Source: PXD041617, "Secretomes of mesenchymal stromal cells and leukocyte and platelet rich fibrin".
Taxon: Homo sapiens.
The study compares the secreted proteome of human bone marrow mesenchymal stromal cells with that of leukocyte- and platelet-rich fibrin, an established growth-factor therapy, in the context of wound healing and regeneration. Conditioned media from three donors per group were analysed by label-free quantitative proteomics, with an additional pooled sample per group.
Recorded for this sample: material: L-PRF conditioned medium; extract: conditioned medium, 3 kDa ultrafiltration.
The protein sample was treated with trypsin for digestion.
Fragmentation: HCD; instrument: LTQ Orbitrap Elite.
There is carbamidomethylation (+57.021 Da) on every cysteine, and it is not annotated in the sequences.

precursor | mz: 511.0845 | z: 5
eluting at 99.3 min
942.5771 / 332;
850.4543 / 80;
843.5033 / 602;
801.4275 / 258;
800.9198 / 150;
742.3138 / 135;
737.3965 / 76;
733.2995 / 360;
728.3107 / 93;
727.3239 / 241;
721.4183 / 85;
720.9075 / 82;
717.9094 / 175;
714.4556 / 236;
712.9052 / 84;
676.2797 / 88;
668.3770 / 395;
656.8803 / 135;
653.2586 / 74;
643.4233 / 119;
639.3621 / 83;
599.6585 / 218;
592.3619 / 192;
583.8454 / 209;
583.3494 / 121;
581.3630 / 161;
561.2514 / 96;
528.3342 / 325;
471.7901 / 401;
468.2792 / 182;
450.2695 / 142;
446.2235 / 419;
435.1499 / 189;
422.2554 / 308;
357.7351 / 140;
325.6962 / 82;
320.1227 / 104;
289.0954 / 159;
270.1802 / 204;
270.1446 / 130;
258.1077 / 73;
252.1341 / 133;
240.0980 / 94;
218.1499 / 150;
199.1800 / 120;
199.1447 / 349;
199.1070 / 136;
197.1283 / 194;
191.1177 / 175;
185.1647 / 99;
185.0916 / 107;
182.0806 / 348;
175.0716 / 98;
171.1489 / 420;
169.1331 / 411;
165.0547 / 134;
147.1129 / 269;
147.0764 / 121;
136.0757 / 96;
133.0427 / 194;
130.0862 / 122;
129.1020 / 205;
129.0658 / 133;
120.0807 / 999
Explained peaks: 843.50 = y_8 | 171.15 = a_2 | 169.13 = int. PV-28 | 471.79 = y_9(2+) | 199.14 = b_2 | 942.58 = y_9 | 528.33 = y_10(2+) | 422.26 = y_8(2+) | 147.11 = y_1 | 801.43 = y_14(2+) isotope | 714.46 = y_7 | 599.66 = y_16(3+) | 583.85 = y_11-17(2+) | 129.10 = y_1-18 | 270.18 = b_3 | 197.13 = int. PV | 133.04 = immonium C(cam) | 592.36 = y_11(2+) | 468.28 = b_5 | 581.36 = b_6 | 289.10 = int. CQ | 218.15 = y_2 | 800.92 = y_14(2+) | 450.27 = b_5-18 | 357.74 = y_7(2+) | 199.11 = int. PT | 656.88 = y_12(2+) | 742.31 = int. PVCQEQ | 252.13 = int. APT-18 | 129.07 = int. AG | 270.14 = int. APT | 130.09 = y_1-17 | 583.35 = y_11-18(2+) | 147.08 = int. SS-28 | 643.42 = y_6 | 185.09 = int. SP | 175.07 = int. SS | 240.10 = int. QE-18 | 720.91 = y_13(2+) | 850.45 = y_15(2+) | 258.11 = int. QE
Hits:
1. VVAPTISSPVCQEQLVEAGRLVAK [99%]
Modified residues: only the fixed ones
Formula: C111H191N31O35S
Theoretical neutral mass: 2550.3840 Da
Intensity explained: 64%
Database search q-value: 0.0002
From protein: Talin-1 (TLN1, Q9Y490)
Location: 722-745
Species: Homo sapiens
Stretches of unproven order: P4-T5, G19-V22